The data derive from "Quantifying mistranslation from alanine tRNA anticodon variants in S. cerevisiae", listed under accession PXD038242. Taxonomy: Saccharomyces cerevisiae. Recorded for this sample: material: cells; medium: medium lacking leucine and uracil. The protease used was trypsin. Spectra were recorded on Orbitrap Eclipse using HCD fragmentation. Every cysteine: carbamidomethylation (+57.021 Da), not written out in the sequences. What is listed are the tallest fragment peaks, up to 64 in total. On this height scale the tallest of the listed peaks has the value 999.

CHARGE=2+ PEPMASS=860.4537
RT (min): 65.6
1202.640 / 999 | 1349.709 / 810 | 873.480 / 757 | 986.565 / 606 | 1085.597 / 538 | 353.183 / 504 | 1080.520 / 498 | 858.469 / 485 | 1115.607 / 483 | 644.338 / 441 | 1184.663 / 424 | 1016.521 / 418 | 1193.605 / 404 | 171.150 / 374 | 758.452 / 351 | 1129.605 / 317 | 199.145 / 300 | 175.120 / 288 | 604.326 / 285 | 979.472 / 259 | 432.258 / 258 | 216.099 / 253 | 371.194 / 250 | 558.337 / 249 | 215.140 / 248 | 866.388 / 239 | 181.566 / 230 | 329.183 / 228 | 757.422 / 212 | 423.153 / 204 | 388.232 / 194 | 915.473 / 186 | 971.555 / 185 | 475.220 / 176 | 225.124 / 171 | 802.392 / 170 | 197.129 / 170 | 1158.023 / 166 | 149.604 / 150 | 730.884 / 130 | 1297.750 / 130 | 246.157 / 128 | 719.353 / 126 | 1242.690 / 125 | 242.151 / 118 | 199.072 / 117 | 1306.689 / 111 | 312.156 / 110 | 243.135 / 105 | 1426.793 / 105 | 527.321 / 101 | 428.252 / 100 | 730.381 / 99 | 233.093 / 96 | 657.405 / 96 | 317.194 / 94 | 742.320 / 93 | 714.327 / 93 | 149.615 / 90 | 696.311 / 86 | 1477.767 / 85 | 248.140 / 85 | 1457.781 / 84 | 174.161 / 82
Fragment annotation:
1202.640 → y11
1349.709 → y12
873.480 → y8
986.565 → y9
353.183 → b3-H2O
1115.607 → y10
758.452 → y7
175.120 → y1
371.194 → b3
558.337 → y5
215.140 → a2
388.232 → y4
225.124 → b2-H2O
730.884 → y13-H2O++ iso1
246.157 → y2
242.151 → internal LQ
243.135 → b2
730.381 → y13-H2O++
657.405 → y6
317.194 → y3
1477.767 → y13
What it could be:
1) ELQFSEIDTVK[Acetyl]AAAR	firm, 99%
PTMs: acetylation on K11
Error: +5.2 ppm
Intensity explained: 42%
Bonds covered: 13 of 14
Source protein: Leucine--tRNA ligase, cytoplasmic (CDC60, P26637)
Species: Saccharomyces cerevisiae
Residues the ladder does not order: E1-L2